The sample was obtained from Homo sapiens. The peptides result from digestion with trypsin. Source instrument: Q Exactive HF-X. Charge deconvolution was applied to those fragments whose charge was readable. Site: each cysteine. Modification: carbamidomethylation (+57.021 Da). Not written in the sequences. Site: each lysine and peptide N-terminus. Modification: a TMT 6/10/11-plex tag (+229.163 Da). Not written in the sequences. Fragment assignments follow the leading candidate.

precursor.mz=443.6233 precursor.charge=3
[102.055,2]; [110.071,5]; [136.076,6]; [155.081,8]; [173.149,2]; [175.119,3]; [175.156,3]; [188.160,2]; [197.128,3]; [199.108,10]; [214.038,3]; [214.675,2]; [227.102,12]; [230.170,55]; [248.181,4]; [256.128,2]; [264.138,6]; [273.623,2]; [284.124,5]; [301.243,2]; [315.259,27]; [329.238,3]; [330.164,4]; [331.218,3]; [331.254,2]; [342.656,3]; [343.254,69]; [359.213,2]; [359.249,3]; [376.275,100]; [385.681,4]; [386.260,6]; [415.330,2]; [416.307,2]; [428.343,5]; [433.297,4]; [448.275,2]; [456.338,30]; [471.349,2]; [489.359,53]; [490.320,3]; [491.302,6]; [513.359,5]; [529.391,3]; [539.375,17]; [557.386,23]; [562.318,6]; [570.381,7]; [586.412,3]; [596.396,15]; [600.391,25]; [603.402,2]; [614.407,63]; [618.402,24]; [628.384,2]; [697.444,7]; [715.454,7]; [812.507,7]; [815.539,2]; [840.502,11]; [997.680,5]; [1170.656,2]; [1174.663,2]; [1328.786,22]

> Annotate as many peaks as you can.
{"102.055": "immonium E", "155.081": "GP internal", "199.108": "PE-CO internal", "227.102": "PE internal", "230.170": "tag ion", "256.128": "TGP internal", "284.124": "GPE internal", "315.259": "a1", "343.254": "b1", "359.249": "y1-NH3", "376.275": "y1", "428.343": "a2", "456.338": "b2", "471.349": "y2-H2O", "489.359": "y2", "529.391": "a3", "539.375": "b3-H2O", "557.386": "b3", "586.412": "a4", "596.396": "b4-H2O", "600.391": "y3-H2O", "614.407": "b4", "618.402": "y3", "697.444": "y4-H2O", "715.454": "y4", "812.507": "a6", "840.502": "b6"}

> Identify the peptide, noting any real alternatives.
IITGPEIK (confidence 99%)

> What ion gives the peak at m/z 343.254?
The signal at m/z 343.254 corresponds to b1, namely the first residue (I), charge 1+.